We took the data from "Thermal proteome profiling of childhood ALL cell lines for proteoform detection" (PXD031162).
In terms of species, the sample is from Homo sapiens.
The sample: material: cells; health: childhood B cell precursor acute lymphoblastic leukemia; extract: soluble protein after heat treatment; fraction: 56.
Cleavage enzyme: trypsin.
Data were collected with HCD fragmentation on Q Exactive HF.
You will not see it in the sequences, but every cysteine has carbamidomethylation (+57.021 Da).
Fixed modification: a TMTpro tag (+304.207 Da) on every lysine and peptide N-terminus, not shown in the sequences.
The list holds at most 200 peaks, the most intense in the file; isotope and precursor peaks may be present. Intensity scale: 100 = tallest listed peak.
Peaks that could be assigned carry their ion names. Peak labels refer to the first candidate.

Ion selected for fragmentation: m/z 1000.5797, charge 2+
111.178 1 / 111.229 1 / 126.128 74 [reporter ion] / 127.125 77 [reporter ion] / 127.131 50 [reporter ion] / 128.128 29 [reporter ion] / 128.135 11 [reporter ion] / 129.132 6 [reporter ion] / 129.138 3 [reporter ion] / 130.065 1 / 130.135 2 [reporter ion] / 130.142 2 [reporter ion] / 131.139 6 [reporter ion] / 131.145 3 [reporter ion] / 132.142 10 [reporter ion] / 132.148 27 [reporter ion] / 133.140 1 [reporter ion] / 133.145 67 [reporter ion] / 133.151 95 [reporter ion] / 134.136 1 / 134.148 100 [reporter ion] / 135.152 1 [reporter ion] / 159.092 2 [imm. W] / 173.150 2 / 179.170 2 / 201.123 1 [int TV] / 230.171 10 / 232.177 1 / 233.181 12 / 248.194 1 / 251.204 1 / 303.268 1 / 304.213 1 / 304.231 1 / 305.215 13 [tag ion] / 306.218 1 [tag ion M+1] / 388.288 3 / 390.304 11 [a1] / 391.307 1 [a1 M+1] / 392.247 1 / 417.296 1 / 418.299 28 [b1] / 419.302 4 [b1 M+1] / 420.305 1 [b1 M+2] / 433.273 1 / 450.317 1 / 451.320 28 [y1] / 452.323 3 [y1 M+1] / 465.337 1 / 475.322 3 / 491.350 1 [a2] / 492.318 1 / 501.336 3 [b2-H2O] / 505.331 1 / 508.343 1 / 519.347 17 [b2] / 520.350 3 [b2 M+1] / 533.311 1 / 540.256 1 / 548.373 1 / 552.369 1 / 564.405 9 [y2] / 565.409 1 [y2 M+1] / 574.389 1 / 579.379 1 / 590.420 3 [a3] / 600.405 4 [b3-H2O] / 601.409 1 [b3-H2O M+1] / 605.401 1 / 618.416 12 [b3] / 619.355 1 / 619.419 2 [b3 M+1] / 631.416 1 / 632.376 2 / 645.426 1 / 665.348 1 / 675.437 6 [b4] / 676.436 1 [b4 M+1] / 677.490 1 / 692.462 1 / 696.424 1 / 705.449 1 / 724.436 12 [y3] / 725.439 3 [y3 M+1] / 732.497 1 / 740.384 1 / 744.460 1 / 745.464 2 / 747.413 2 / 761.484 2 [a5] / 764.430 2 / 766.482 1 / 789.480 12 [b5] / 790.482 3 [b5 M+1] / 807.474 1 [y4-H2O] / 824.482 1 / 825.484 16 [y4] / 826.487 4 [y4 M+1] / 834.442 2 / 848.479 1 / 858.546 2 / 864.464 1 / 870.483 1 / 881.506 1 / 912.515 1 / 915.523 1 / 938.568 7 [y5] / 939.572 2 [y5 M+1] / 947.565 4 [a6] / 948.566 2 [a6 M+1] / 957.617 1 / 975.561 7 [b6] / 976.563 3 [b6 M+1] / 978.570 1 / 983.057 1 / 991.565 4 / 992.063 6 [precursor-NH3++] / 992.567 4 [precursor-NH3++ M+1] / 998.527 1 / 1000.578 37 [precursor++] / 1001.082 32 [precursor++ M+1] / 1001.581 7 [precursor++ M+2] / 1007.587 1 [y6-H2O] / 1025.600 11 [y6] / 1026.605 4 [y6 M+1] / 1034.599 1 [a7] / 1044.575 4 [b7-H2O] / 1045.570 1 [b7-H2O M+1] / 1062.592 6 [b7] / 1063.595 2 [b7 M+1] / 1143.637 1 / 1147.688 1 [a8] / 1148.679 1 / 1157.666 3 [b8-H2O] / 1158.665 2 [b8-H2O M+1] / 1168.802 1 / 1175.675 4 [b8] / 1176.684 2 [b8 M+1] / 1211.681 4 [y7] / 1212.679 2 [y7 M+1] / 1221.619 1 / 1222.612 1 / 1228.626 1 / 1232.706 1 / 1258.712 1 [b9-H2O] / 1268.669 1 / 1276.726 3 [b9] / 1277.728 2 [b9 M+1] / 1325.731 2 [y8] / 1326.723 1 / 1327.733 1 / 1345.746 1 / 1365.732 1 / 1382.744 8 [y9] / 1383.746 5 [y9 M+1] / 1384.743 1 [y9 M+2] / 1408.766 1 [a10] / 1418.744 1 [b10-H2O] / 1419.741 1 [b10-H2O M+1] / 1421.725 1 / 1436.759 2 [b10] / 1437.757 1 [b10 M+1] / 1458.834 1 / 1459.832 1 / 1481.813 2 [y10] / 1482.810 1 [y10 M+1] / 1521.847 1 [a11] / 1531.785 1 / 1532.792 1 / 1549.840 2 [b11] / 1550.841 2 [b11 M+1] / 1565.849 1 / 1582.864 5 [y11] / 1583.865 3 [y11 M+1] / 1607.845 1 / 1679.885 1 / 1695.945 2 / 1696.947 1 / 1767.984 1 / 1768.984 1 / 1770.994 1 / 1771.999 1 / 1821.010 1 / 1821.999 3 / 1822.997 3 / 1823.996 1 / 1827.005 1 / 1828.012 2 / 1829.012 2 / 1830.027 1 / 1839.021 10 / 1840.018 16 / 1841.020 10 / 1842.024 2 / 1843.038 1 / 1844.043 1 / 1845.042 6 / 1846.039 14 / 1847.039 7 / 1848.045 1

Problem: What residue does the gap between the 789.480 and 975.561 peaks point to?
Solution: The step is 186.081; tryptophan (W) has residue mass 186.079 and matches it.

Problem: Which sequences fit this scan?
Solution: LTVGNWSLTCLK 0.99

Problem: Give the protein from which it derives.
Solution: E3 ubiquitin-protein ligase HECTD1 (HECTD1, Q9ULT8), residues 753 to 764.

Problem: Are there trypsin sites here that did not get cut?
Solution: Zero missed sites.

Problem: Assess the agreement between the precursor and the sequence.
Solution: The m/z should be 1000.5784 in theory, so the error is +1.3 ppm.